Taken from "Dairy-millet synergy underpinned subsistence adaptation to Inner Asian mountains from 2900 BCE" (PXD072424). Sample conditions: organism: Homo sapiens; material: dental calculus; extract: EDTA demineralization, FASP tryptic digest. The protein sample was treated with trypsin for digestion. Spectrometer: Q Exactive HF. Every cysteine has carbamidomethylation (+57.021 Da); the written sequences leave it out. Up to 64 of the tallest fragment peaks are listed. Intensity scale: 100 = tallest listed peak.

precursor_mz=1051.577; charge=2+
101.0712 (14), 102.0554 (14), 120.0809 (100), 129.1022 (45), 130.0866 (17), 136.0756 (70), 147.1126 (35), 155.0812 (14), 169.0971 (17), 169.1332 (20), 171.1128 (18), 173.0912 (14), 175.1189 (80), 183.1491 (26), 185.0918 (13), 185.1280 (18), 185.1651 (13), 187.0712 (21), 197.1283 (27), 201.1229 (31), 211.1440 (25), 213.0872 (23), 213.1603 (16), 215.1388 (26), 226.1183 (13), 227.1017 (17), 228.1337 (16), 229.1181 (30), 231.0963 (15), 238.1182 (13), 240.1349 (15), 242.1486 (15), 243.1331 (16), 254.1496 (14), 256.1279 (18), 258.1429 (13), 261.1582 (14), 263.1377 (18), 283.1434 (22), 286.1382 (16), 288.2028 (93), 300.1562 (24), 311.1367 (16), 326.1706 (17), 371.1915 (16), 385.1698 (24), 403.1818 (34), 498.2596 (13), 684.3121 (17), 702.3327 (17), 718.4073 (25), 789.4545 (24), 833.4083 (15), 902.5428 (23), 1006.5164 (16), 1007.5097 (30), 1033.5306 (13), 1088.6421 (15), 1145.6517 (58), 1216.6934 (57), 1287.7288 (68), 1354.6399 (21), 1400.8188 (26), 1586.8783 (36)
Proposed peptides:
  ATTQ(+0.98)IGEIAAGSVLATITDIR, probability 99%
PTMs: deamidation on Q4; Share of listed intensity explained: 43%; Observed mass: 2101.139 Da; Residues whose order the peaks leave open: A1-T2, T3-Q4, G6-E7, S12-V13, T16-D19
Peak identities:
288.20 y(2)
175.12 y(1)
1287.73 y(13)
1145.65 y(11)
1216.69 y(12)
1586.88 y(16)
403.18 b(4)
1400.82 y(14)
718.41 y(6)
789.45 y(7)
385.17 b(4)-H2O
300.16 internal-Q(+0.98)IG
902.54 y(8)
256.13 b(3)-H2O
684.31 b(7)-H2O
702.33 b(7)
371.19 internal-GEIA
1088.64 y(10)
155.08 b(2)-H2O
102.06 Imm-E
173.09 b(2)
498.26 b(5)-H2O